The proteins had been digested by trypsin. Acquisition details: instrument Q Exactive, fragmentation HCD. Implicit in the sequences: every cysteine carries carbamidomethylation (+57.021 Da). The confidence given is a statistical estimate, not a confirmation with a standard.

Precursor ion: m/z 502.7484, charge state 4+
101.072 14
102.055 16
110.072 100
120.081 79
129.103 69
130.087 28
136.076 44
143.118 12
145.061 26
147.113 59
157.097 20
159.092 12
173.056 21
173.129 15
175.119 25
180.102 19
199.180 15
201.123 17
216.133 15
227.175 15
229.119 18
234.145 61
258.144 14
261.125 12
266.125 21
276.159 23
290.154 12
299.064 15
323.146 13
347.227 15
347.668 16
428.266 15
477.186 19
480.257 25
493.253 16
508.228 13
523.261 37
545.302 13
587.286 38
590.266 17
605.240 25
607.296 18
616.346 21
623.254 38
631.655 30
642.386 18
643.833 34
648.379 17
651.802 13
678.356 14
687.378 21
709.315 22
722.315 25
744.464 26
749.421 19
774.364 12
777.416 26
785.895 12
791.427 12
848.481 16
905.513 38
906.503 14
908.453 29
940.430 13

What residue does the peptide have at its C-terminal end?
Lysine [K].

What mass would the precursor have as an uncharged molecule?
Result 2006.964 Da; calc: (m/z − 1.00728) × 4.

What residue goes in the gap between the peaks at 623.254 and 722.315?
The gap comes to 99.061. The residue that fits is valine (V), residue mass 99.068.

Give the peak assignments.
- 147.113: y1 +K
- 234.145: y2 +S
- 347.227: y3 +I
- 648.379: y6 +GPF
- 777.416: y7 +E
- 908.453: y8 +M
- 523.261: y9++ +H
- 587.286: y11++ +GA
- 643.833: y12++ +L
- 785.895: y16++
- 631.655: y20+++
- 173.056: b2 +N[Deamidated]G
- 623.254: b8
- 722.315: b9 +V
- 709.315: b16++
- 129.103: y1-H2O
- 130.087: y1-NH3
- 216.133: y2-H2O
- 477.186: b6-H2O
- 605.240: b8-H2O
- 145.061: a2
- 157.097: GV internal
- 173.129: IS-CO internal
- 201.123: IS internal
- 266.125: GAH internal
- 323.146: GGAH internal
- 102.055: immonium E
- 110.072: immonium H
- 120.081: immonium F

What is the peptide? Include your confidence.
N[Deamidated]GGAHGAGVLGAHMEGPFISK
Confidence: almost certain, 98%

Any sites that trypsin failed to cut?
Missed cleavages: none.